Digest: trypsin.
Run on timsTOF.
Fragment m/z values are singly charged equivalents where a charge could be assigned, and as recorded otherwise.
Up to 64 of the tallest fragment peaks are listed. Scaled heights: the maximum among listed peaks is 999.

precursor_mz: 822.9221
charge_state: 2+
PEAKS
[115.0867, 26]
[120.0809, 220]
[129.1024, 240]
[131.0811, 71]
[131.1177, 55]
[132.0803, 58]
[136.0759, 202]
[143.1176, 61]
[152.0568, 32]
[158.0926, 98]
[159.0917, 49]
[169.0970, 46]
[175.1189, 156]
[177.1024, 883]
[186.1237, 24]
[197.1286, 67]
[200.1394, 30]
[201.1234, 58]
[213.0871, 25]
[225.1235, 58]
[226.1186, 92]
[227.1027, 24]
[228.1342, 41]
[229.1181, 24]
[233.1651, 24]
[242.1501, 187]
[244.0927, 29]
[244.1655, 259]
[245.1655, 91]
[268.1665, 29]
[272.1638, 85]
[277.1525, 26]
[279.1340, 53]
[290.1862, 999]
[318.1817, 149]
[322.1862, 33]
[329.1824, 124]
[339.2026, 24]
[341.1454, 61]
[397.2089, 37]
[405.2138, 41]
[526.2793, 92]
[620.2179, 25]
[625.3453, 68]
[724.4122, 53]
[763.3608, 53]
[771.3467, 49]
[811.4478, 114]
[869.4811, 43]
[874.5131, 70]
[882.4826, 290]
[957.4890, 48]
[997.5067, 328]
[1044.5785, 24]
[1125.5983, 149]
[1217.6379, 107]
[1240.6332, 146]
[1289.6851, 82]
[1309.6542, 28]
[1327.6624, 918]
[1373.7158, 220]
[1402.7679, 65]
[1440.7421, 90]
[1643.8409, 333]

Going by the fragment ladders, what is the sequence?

In neutral form, the 2+ precursor at m/z 822.9221 has a mass of 1643.830 Da.

Stepping through the y ions from the C-terminus, beginning from water plus a proton (19.018):
y1 175.1189: +156.1011 = R
y2 322.1862: +147.0673 = F
y4 526.2793: +204.0931 = possibly F + G (order not shown)
y5 625.3453: +99.0660 = V
y6 724.4122: +99.0669 = V
y7 811.4478: +87.0356 = S
y8 882.4826: +71.0348 = A
y9 997.5067: +115.0241 = D
y10 1125.5983: +128.0916 = K
y11 1240.6332: +115.0349 = D
y12 1327.6624: +87.0292 = S
y13 1440.7421: +113.0797 = L/I
From the final y ion to the full peptide (MH+): 204.09 = F with the terminal +57.02

With a proton (1.007) as the starting point, the b ladder from the N-terminus reads:
b? 318.1817: +317.1744 = a gap, left open
b? 405.2138: +87.0321 = S
b? 763.3608: +358.1470 = a gap, left open

The steps fix [+57.0215]-FLSDKDASVV[204.0931]FR, where a mass stands for residues that they leave open. I and L are not distinguished.

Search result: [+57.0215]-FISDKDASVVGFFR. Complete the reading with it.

GF accounts for the 204.0931 gap (calc. 204.090).
Calculated mass 1643.831 Da; observed 1643.830 Da.

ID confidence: fairly high
Annotated peaks: 120.0809 (F immonium), 158.0926 (y1-NH3), 175.1189 (y1), 177.1024 (a1), 201.1234 (internal IS), 290.1862 (a2), 318.1817 (b2), 322.1862 (y2), 405.2138 (b3), 526.2793 (y4), 625.3453 (y5), 724.4122 (y6), 763.3608 (b6), 811.4478 (y7), 882.4826 (y8), 997.5067 (y9), 1125.5983 (y10), 1240.6332 (y11), 1309.6542 (y12-H2O), 1327.6624 (y12), 1440.7421 (y13)